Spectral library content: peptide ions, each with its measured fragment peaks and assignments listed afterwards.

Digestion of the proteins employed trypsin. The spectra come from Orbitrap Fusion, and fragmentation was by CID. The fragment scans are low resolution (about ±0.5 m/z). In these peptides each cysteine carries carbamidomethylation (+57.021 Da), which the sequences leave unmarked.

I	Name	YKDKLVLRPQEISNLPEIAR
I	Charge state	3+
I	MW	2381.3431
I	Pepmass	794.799
359.26 [139] = y3
418.37 [263]
485.34 [155]
585.32 [355] = y5
630.26 [215]
669.26 [318]
670.41 [214]
673.64 [437]
674.37 [555]
684.20 [269] = y12 2+
686.20 [261] = b11 2+
688.96 [177]
699.31 [135]
702.08 [252]
712.28 [362]
714.22 [133]
729.27 [196]
738.04 [471]
738.85 [130]
740.41 [341]
742.62 [149] = b12 2+
746.78 [216]
755.41 [295]
756.87 [257]
757.68 [148]
758.87 [169]
759.59 [460]
762.02 [487] = y13 2+
762.99 [130]
763.86 [213]
768.26 [212]
771.34 [146]
773.28 [297]
774.13 [309]
776.52 [430]
777.65 [499]
779.33 [185]
780.21 [452]
783.02 [274]
785.76 [232]
818.55 [434] = y14 2+
842.83 [175] = b14 2+
868.08 [765] = y15 2+
868.96 [440]
869.57 [245]
899.79 [441] = b15 2+
920.76 [200]
921.61 [147]
923.86 [185]
924.71 [621] = y16 2+
925.68 [680]
926.50 [150]
941.73 [150]
968.75 [317]
988.88 [684] = y17 2+
989.61 [133]
1038.14 [137]
1046.32 [999] = y18 2+
1046.98 [581]
1277.60 [128]
1337.66 [359]
1338.72 [606]
1346.51 [166]
1347.56 [134]
END
Match probability: 99%